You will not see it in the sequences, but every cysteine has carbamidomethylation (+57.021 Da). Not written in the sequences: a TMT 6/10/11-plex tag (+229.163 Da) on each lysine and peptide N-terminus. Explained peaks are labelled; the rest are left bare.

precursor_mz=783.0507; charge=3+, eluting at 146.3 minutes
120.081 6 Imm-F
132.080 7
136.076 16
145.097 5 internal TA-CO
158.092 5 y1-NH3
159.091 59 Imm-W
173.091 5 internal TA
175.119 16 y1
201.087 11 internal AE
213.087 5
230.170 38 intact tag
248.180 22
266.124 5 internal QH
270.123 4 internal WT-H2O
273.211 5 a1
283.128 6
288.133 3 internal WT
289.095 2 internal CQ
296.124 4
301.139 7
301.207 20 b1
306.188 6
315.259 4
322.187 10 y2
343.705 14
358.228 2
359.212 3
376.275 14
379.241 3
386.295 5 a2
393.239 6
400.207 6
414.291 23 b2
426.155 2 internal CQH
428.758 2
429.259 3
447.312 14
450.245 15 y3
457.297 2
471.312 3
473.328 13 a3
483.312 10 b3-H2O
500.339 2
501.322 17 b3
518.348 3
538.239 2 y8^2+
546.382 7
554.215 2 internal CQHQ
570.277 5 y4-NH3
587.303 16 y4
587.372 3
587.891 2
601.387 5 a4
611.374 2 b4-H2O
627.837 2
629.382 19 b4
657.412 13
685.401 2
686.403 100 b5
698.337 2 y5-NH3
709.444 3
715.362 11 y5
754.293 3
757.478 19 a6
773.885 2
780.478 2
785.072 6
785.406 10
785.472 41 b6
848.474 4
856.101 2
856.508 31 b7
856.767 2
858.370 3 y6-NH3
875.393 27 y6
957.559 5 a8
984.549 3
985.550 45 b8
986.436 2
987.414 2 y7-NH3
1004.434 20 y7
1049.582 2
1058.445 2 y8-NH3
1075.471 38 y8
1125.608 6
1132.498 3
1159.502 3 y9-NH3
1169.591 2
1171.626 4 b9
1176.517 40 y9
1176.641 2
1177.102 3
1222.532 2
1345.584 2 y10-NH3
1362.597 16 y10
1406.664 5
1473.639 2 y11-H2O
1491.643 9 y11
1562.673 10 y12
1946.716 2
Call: AISQGVAEWTAECQHQFR (0.99)
Mods: only the fixed ones
Elemental formula: C99[13C]4H156N29[15N]O31S
Backbone bonds with an ion: 17 of 17
Organism: Homo sapiens
Precursor neutral mass: 2346.130 Da
Residues whose order the peaks leave open: none

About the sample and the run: The origin of the sample is Homo sapiens. Sample details: material: lung tissue; clinical group: never-smoker lung adenocarcinoma without EGFR or ALK alteration; extract: tryptic peptides, high-pH reversed-phase fraction, global proteome; fraction: 15. Proteolytic enzyme: trypsin. Instrument: Q Exactive, HCD.